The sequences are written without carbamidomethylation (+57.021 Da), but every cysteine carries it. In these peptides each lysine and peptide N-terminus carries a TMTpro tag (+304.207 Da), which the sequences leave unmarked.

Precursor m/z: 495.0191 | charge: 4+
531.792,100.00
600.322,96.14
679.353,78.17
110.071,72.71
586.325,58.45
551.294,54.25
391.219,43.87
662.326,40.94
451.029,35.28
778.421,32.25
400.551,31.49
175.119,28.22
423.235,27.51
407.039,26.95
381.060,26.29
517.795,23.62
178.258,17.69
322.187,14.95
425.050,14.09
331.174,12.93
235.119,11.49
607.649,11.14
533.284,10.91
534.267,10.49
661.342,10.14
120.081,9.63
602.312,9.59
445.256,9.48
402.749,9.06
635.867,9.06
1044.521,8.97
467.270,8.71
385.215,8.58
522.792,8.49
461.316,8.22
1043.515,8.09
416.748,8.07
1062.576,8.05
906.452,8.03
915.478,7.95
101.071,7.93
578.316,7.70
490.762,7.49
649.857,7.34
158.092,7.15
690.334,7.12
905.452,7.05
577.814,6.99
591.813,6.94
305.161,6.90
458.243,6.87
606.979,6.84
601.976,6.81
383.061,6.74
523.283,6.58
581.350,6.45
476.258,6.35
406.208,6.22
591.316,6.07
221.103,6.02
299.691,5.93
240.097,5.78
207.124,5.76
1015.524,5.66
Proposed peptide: RHPHTEHVQQTFR 99%
Precursor error: +3.0 ppm
Bonds covered: 11 of 12
From protein: Heat shock protein beta-7 (Hspb7, P35385)
Residues: 152-164
Measured neutral mass: 1976.047 Da
Order not shown by the fragments: P3-H4
Fragment matches: 531.792 (b6(2+)), 600.322 (b7(2+)), 679.353 (y5), 110.071 (imm H), 551.294 (y4), 662.326 (y5-NH3), 778.421 (y6), 400.551 (b7(3+)), 175.119 (y1), 423.235 (y3), 322.187 (y2), 331.174 (y5-H2O(2+)), 235.119 (int. HP), 533.284 (y4-H2O), 534.267 (y4-NH3), 661.342 (y5-H2O), 120.081 (imm F), 1044.521 (y8), 467.270 (b5(2+)), 522.792 (b6-H2O(2+)), 461.316 (b1), 416.748 (b4(2+)), 1062.576 (b6), 915.478 (y7), 101.071 (imm Q), 490.762 (precursor-NH3(4+)), 649.857 (b8(2+)), 158.092 (y1-NH3), 591.813 (b7-NH3(2+)), 305.161 (y2-NH3), 458.243 (y7(2+)), 523.283 (b6-NH3(2+)), 581.350 (b2-NH3), 476.258 (b9(3+)), 406.208 (y3-NH3), 591.316 (b7-H2O(2+)), 299.691 (b2(2+)), 207.124 (int. HP-CO)

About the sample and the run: Species sampled: Mus musculus. Sample conditions: material: heart. The protein sample was treated with trypsin for digestion. Setup: Orbitrap Fusion Lumos, HCD.